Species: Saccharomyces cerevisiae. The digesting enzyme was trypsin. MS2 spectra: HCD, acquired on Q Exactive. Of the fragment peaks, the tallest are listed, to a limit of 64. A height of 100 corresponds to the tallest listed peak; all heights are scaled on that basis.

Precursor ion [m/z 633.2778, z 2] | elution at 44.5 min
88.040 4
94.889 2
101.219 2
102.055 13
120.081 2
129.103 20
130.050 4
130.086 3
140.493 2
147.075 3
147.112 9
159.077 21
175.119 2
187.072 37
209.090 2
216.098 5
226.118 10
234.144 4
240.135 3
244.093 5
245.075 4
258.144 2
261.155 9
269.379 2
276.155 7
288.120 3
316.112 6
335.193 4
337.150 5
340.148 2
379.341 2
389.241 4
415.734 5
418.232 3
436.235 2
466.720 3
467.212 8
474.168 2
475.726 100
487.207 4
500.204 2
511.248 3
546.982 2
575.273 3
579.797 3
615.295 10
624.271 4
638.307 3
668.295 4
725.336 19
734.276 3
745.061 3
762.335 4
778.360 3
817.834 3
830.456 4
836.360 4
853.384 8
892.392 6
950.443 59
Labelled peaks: 88.040 = a1 | 102.055 = E immonium | 129.103 = y1-H2O | 130.086 = y1-NH3 | 147.112 = y1 | 159.077 = a2 | 187.072 = b2 | 216.098 = internal QS | 226.118 = internal PQ | 234.144 = y2 | 288.120 = a3 | 316.112 = b3 | 335.193 = y3 | 418.232 = y4-H2O | 436.235 = y4 | 466.720 = y9-H2O^2 | 467.212 = y9-NH3^2 | 475.726 = y9^2 | 624.271 = prec-H2O^2 | 638.307 = y6 | 725.336 = y7 | 836.360 = y8-NH3 | 853.384 = y8 | 950.443 = y9
Putative peptide: DAEPQSDSTTSK
Estimated probability: 99%
Also possible: none
PTMs: none; Monoisotopic mass: 1264.5419 Da; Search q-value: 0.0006; Source protein: Heat shock protein STI1 (STI1, P15705); Position in protein: 222-233; Organism: Saccharomyces cerevisiae; Stretches of unproven order: D1-A2, D7-S8